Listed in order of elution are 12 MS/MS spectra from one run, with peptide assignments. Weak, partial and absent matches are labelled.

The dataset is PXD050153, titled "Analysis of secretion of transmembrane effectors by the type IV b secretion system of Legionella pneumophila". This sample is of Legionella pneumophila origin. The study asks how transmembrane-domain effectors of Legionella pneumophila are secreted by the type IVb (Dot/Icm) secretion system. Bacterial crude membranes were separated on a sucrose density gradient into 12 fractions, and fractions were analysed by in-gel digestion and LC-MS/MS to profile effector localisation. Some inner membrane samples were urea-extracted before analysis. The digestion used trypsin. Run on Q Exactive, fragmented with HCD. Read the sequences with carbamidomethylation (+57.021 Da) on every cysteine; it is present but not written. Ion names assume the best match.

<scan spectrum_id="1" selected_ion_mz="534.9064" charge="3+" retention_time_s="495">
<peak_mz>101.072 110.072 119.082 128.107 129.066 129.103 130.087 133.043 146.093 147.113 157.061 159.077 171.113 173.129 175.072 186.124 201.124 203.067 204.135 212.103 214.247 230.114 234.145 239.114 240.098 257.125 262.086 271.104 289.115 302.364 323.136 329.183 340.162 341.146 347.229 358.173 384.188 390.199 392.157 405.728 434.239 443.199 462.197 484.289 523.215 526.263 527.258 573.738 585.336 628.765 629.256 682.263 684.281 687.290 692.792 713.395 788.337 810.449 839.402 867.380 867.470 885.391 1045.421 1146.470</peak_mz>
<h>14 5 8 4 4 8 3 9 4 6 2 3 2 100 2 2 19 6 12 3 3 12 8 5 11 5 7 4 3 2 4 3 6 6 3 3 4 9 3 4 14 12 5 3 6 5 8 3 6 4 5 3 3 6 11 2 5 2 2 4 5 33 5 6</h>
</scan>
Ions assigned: 147.113 (y1), 204.135 (y2), 390.199 (y4), 527.258 (y5), 687.290 (y6), 788.337 (y7), 885.391 (y8), 443.199 (y8^2), 1045.421 (y9), 523.215 (y9^2), 1146.470 (y10), 573.738 (y10^2), 201.124 (b2), 329.183 (b3), 129.103 (y1-H2O), 130.087 (y1-NH3), 186.124 (y2-H2O), 867.380 (y8-H2O), 628.765 (y11-H2O^2), 629.256 (y11-NH3^2), 692.792 (y12-H2O^2), 173.129 (a2), 212.103 (QT-H2O internal), 230.114 (QT internal), 257.125 (QQ internal), 262.086 (TC internal), 340.162 (QQT-H2O internal), 358.173 (QQT internal), 682.263 (PTCHGE internal), 101.072 (imm(Q)), 110.072 (imm(H)), 133.043 (imm(C(cam)))
Peptide matches:
  SIQQTCPTCHGEGK, 0.99

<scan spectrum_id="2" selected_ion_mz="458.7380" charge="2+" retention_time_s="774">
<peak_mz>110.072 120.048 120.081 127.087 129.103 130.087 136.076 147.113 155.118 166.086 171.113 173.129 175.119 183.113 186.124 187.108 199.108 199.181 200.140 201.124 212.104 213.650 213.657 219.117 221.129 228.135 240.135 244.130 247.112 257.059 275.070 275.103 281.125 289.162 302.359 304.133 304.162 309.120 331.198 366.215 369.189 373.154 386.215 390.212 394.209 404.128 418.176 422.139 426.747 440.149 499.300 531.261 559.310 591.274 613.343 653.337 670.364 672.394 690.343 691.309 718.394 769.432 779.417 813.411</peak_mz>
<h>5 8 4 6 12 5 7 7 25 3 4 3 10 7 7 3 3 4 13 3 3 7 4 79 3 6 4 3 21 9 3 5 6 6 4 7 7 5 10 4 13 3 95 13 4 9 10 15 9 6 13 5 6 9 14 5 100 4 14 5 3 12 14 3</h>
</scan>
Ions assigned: 175.119 (y1), 289.162 (y3), 386.215 (y4), 499.300 (y5), 613.343 (y6), 670.364 (y7), 769.432 (y8), 247.112 (b2), 304.133 (b3), 418.176 (b4), 531.261 (b5), 369.189 (y4-NH3), 653.337 (y7-NH3), 183.113 (b2-CH4SO), 240.135 (b3-CH4SO), 120.048 (a1), 219.117 (a2), 200.140 (NI-CO internal), 212.104 (PGG internal), 228.135 (NI internal)
Peptide matches:
  M(+15.99)VGNIPGGR, 0.99

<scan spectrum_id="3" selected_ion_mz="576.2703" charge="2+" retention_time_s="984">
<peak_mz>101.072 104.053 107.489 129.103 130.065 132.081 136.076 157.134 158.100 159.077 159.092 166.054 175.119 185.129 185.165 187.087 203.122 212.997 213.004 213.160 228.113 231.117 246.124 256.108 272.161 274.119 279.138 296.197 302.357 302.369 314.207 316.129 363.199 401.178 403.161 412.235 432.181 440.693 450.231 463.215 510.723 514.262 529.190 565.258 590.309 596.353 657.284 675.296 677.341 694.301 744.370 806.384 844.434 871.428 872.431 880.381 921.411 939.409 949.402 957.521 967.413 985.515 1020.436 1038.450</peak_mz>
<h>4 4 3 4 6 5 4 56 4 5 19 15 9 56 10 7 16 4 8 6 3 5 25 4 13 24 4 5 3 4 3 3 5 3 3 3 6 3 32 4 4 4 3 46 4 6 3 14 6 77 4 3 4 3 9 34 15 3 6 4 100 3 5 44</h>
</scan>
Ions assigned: 175.119 (y1), 363.199 (y3), 450.231 (y4), 565.258 (y5), 694.301 (y6), 880.381 (y7), 440.693 (y7^2), 967.413 (y8), 1038.450 (y9), 185.129 (b2), 272.161 (b3), 432.181 (y7-NH3^2), 949.402 (y8-H2O), 1020.436 (y9-H2O), 510.723 (y9-H2O^2), 157.134 (a2), 159.077 (AS internal), 246.124 (SW-CO internal), 256.108 (SW-H2O internal), 274.119 (SW internal), 316.129 (WE internal), 403.161 (SWE internal), 159.092 (imm(W))
Peptide matches:
  IASWEDSSTR, 0.99

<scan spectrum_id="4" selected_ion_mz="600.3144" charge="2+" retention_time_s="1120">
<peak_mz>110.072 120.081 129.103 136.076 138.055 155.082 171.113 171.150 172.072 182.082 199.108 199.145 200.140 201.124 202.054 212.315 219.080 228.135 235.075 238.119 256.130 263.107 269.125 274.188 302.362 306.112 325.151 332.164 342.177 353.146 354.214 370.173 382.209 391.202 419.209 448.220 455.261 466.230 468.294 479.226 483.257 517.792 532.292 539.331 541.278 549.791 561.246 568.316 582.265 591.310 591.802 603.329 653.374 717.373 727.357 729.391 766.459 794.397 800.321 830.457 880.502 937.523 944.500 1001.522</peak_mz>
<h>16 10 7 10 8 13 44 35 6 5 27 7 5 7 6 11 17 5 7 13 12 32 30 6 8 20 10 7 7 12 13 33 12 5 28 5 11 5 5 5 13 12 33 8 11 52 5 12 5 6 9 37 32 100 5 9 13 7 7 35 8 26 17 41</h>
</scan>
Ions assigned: 263.107 (y2), 419.209 (y3), 532.292 (y4), 603.329 (y5), 717.373 (y6), 830.457 (y7), 944.500 (y8), 1001.522 (y9), 549.791 (y10^2), 199.108 (b2), 256.130 (b3), 370.173 (b4), 483.257 (b5), 937.523 (b9), 517.792 (b10^2), 468.294 (y4-CH4SO), 539.331 (y5-CH4SO), 653.374 (y6-CH4SO), 766.459 (y7-CH4SO), 880.502 (y8-CH4SO), 541.278 (y10-NH3^2), 238.119 (b3-H2O), 353.146 (b4-NH3), 466.230 (b5-NH3), 171.113 (a2), 228.135 (a3), 342.177 (a4), 455.261 (a5), 568.316 (precursor-CH4SO^2), 591.310 (precursor-H2O^2), 591.802 (precursor-NH3^2), 155.082 (PG internal), 172.072 (GN internal), 269.125 (PGN internal), 382.209 (PGNI internal)
Peptide matches:
  TPGNINAIRPM(+15.99), 0.99

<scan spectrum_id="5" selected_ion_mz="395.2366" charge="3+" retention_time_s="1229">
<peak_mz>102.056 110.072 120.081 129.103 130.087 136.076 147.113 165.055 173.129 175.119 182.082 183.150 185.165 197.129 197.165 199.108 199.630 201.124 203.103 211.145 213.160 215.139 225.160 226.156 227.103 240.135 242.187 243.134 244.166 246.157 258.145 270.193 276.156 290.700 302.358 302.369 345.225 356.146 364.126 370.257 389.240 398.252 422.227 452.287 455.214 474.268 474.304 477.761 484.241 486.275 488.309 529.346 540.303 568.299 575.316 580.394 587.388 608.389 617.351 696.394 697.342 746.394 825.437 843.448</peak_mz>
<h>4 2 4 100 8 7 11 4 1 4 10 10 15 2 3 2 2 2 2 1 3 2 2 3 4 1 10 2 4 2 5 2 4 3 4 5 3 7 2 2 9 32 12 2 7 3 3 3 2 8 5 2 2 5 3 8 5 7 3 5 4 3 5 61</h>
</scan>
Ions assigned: 147.113 (y1), 276.156 (y2), 389.240 (y3), 488.309 (y4), 617.351 (y5), 746.394 (y6), 843.448 (y7), 422.227 (y7^2), 486.275 (y8^2), 213.160 (b2), 696.394 (b6), 129.103 (y1-H2O), 130.087 (y1-NH3), 258.145 (y2-H2O), 825.437 (y7-H2O), 477.761 (y8-NH3^2), 211.145 (b4-NH3^2), 185.165 (a2), 356.146 (PEE internal), 455.214 (PEEV internal), 484.241 (KPEE internal), 568.299 (PEEVL internal), 697.342 (PEEVLE internal), 102.056 (imm(E))
Peptide matches:
  VLKPEEVLEK, 0.99

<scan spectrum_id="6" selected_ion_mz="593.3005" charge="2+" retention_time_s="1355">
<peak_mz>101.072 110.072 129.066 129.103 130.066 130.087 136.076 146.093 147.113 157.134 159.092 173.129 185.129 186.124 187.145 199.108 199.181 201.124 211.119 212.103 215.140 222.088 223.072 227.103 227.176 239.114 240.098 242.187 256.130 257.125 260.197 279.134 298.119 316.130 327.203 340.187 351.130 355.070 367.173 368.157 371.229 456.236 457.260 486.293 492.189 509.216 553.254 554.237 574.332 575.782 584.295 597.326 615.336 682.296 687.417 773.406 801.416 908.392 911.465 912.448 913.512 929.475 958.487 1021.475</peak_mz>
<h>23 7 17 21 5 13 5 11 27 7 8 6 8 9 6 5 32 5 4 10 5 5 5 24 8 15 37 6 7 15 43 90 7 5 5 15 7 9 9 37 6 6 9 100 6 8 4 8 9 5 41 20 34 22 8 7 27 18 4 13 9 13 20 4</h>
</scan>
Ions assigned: 147.113 (y1), 260.197 (y2), 486.293 (y4), 615.336 (y5), 801.416 (y6), 929.475 (y7), 257.125 (b2), 129.103 (y1-H2O), 130.087 (y1-NH3), 242.187 (y2-H2O), 371.229 (y3-H2O), 597.326 (y5-H2O), 911.465 (y7-H2O), 912.448 (y7-NH3), 456.236 (y7-H2O^2), 239.114 (b2-H2O), 240.098 (b2-NH3), 367.173 (b3-H2O), 368.157 (b3-NH3), 553.254 (b4-H2O), 554.237 (b4-NH3), 682.296 (b5-H2O), 908.392 (b7-H2O), 1021.475 (b8-H2O), 101.072 (a1), 584.295 (precursor-H2O^2), 199.108 (EP-CO internal), 227.103 (EP internal), 298.119 (WE-H2O internal), 316.130 (WE internal), 340.187 (PEL internal), 159.092 (imm(W))
Peptide matches:
  QQQWEPELK, 0.99

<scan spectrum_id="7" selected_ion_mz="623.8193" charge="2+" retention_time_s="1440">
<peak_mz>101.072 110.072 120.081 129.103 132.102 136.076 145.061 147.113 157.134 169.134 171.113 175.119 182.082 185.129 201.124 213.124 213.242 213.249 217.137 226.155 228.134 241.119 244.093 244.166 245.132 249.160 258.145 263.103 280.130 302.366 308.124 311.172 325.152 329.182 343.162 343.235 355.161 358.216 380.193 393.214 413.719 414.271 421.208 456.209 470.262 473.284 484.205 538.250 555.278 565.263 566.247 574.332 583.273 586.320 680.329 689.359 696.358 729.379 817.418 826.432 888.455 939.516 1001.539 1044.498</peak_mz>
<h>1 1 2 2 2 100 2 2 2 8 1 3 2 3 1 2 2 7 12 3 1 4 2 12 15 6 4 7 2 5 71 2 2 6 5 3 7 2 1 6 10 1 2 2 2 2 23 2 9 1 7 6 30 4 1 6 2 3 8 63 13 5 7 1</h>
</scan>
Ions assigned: 147.113 (y1), 244.166 (y2), 343.235 (y3), 586.320 (y5), 729.379 (y6), 826.432 (y7), 413.719 (y7^2), 939.516 (y8), 470.262 (y8^2), 145.061 (b2), 308.124 (b3), 421.208 (b4), 129.103 (y1-H2O), 226.155 (y2-H2O), 280.130 (a3), 393.214 (a4), 213.124 (PE(+14.02)-CO internal), 241.119 (PE(+14.02) internal), 244.093 (NE internal), 325.152 (NEV-H2O internal), 343.162 (NEV internal), 355.161 (PE(+14.02)N internal), 484.205 (PE(+14.02)NE internal), 583.273 (PE(+14.02)NEV internal), 680.329 (PE(+14.02)NEVP internal), 136.076 (imm(Y))
Peptide matches:
  SGYIPE(+14.02)NEVPK, 0.85

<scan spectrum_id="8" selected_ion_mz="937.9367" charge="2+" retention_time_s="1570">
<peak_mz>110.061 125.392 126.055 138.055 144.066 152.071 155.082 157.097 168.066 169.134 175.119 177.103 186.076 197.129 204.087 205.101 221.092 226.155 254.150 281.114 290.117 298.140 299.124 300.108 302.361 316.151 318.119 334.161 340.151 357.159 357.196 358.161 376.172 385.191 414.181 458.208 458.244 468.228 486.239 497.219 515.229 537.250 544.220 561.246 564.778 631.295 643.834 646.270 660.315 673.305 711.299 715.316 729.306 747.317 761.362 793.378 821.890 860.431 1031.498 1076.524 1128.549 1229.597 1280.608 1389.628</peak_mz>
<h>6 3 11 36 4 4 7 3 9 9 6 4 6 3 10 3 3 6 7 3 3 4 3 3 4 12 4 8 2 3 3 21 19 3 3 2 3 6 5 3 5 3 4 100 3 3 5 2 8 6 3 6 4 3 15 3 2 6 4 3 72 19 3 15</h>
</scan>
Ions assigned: 175.119 (y1), 561.246 (y4), 660.315 (y5), 761.362 (y6), 860.431 (y7), 1031.498 (y9), 1128.549 (y10), 564.778 (y10^2), 1229.597 (y11), 1389.628 (y12), 793.378 (y14^2), 821.890 (y15^2), 290.117 (b3), 486.239 (b5), 646.270 (b6), 747.317 (b7), 544.220 (y4-NH3), 468.228 (b5-H2O), 729.306 (b7-H2O), 205.101 (a2), 458.244 (a5), 155.082 (GP internal), 169.134 (PV-CO internal), 197.129 (PV internal), 254.150 (GPV internal), 357.159 (PVC internal), 385.191 (MGPV internal), 414.181 (GPVC internal), 458.208 (PVCT internal)
Peptide matches:
  TMGPVCTPGNVTVPCER, 0.99

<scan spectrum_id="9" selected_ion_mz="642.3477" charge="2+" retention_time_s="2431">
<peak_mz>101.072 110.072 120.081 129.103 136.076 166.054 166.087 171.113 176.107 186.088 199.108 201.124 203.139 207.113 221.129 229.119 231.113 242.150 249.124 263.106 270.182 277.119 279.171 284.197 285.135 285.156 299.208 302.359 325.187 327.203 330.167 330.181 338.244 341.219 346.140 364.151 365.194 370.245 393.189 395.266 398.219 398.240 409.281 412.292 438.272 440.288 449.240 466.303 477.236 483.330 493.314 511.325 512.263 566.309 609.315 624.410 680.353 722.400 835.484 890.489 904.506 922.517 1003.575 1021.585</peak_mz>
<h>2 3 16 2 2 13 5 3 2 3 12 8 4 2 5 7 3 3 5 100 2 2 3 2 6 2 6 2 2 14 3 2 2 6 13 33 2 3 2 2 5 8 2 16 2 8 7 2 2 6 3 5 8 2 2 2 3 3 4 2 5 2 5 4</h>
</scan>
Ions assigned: 166.054 (y1), 263.106 (y2), 285.135 (b2), 398.219 (b3), 512.263 (b4), 609.315 (b5), 722.400 (b6), 835.484 (b7), 922.517 (b8), 1021.585 (b9), 199.108 (y2-CH4SO), 904.506 (b8-H2O), 1003.575 (b9-H2O), 201.124 (LS internal), 325.187 (LNP internal), 365.194 (HLN internal), 438.272 (LNPI internal), 110.072 (imm(H)), 120.081 (imm(F))
Peptide matches:
  FHLNPILSVPM(+15.99), 0.99

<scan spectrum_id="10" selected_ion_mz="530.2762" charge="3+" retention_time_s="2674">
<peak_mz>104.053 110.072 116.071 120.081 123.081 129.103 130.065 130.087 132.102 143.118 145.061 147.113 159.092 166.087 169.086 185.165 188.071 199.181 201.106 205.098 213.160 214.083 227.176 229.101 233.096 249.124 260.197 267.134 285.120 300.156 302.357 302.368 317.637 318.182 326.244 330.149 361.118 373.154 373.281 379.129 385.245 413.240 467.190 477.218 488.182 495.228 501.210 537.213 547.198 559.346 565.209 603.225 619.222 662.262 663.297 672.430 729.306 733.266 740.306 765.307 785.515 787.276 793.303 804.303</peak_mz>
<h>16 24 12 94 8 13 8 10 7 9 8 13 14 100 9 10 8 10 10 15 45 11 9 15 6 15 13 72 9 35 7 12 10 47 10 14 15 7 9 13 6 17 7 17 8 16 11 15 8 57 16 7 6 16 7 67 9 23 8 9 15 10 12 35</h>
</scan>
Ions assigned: 147.113 (y1), 260.197 (y2), 373.281 (y3), 559.346 (y5), 672.430 (y6), 785.515 (y7), 229.101 (b2), 619.222 (b5), 733.266 (b6), 804.303 (b7), 129.103 (y1-H2O), 130.087 (y1-NH3), 740.306 (b7-CH4SO), 787.276 (b7-NH3), 201.106 (a2), 300.156 (LGE internal), 373.154 (PM(+15.99)Q internal), 413.240 (LLGE internal), 488.182 (PM(+15.99)QD internal), 104.053 (imm(M))
Peptide matches:
  MPM(+15.99)QDNALLGELLK, 0.95

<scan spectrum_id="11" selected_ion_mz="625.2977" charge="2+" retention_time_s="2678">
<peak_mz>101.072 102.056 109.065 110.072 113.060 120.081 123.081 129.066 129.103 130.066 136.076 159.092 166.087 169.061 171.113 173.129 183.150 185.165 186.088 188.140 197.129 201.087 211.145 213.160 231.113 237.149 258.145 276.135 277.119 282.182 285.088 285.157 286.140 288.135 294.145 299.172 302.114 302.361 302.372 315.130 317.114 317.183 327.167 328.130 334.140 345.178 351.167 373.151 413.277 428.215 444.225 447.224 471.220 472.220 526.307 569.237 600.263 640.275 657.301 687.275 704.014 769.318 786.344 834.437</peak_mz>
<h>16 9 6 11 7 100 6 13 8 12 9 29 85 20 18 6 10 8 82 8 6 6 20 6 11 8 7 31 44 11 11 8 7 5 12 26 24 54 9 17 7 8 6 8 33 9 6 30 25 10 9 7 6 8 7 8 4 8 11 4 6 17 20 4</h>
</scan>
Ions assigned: 166.087 (y1), 294.145 (y2), 351.167 (y3), 302.114 (b2), 373.151 (b3), 472.220 (b4), 657.301 (b6), 786.344 (b7), 276.135 (y2-H2O), 277.119 (y2-NH3), 334.140 (y3-NH3), 447.224 (y4-NH3), 569.237 (b5-NH3), 640.275 (b6-NH3), 769.318 (b7-NH3), 444.225 (a4), 171.113 (AV internal), 186.088 (NA internal), 201.087 (AE internal), 285.157 (AVN internal), 286.140 (DAV internal), 299.172 (LGQ internal), 315.130 (NAE internal), 428.215 (NAEL internal), 101.072 (imm(Q)), 102.056 (imm(E)), 120.081 (imm(F)), 159.092 (imm(W))
Peptide matches:
  WDAVNAELGQF, 0.99

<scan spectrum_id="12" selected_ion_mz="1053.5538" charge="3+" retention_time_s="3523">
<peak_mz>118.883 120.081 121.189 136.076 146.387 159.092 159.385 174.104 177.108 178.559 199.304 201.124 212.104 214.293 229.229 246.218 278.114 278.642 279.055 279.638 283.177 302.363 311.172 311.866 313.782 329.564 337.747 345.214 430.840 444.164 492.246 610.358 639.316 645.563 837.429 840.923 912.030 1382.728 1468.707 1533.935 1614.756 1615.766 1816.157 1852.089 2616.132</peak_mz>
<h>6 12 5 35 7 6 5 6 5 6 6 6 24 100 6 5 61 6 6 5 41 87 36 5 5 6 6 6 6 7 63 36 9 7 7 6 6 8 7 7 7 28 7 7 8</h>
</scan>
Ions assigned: 345.214 (y3), 610.358 (y6), 1382.728 (y12), 278.114 (b2), 136.076 (imm(Y)), 159.092 (imm(W))
Peptide matches:
  YNVTASGTAGANLVGVQATWTIDKEPPAPTK via the M+1 peak, 0.55